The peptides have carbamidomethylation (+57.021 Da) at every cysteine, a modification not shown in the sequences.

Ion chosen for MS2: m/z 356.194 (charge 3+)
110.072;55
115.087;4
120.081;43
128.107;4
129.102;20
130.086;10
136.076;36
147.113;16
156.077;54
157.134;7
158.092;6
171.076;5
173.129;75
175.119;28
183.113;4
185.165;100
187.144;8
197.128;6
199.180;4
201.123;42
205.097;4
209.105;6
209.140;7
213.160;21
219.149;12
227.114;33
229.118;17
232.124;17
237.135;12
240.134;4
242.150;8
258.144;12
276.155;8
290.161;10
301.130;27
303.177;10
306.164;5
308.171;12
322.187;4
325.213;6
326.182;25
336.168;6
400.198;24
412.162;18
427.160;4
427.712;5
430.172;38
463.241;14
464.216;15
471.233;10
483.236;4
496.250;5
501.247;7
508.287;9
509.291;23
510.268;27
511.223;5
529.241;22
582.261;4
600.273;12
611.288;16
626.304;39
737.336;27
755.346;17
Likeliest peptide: VLVEYHVAH
Certainty: 99%
Other possibilities: -
Modified residues: none | Calculated monoisotopic mass: 1065.5607 Da | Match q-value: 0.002 | Termini: one end was not made by the enzyme | Residues whose order the peaks leave open: V1-L2
Labelled peaks:
- 110.072: imm. H
- 136.076: imm. Y
- 156.077: y1
- 185.165: a2
- 209.105: y2-H2O
- 213.160: b2
- 227.114: y2
- 232.124: y4++
- 308.171: y3-H2O
- 326.182: y3
- 400.198: int. YHV
- 412.162: int. EYH-H2O
- 427.712: y7++
- 430.172: int. EYH
- 463.241: y4
- 471.233: int. YHVA
- 529.241: int. VEYH
- 626.304: y5
- 737.336: y6-H2O
- 755.346: y6

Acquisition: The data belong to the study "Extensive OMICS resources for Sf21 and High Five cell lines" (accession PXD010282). Organisms in this study: Spodoptera frugiperda and Trichoplusia ni. Sample conditions: strain: Sf21; material: cells; extract: tryptic peptides, high pH reversed-phase prefractionated; method: MaxQuant Andromeda peak list, HCD FTMS. The enzyme used for digestion was trypsin. Fragment peaks have been charge-reduced to 1+ wherever their charge could be determined.